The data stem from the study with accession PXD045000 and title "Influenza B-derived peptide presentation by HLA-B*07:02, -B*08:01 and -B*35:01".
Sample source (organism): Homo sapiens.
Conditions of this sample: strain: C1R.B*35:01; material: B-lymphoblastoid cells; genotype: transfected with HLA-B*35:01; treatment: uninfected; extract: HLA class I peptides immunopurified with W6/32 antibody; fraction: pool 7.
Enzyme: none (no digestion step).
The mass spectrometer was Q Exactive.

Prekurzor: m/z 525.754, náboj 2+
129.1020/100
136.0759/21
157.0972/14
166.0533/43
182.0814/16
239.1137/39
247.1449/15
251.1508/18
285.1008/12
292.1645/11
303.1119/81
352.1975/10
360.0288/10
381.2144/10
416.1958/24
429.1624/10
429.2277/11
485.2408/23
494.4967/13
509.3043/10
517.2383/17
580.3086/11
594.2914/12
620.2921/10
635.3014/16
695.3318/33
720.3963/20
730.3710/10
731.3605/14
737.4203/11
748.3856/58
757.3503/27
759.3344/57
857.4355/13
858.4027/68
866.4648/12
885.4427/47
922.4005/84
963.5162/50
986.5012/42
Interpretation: KYDEVLHM[Oxidation]
P(correct): 99%
Next best: -
Modifications: oxidation on M8; Molecular formula: C46H71N11O15S; Theoretical neutral mass: 1049.4852 Da; Share of listed intensity explained: 63%; Cleavages seen: 5 of 7; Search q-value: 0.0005; Source protein: Coatomer subunit alpha (COPA, P53621); Measured neutral mass: 1049.493 Da; Stretches of unproven order: D3-V5
Ions assigned: 166.0533 y1, 303.1119 y2, 416.1958 y3, 759.3344 y6, 922.4005 y7, 292.1645 b2, 635.3014 b5, 748.3856 b6, 885.4427 b7, 239.1137 y2-CH4SO, 285.1008 y2-H2O, 352.1975 y3-CH4SO, 580.3086 y5-CH4SO, 695.3318 y6-CH4SO, 858.4027 y7-CH4SO, 730.3710 b6-H2O, 731.3605 b6-NH3, 720.3963 a6, 517.2383 precursor-NH3²⁺, 251.1508 internal LH, 136.0759 imm. Y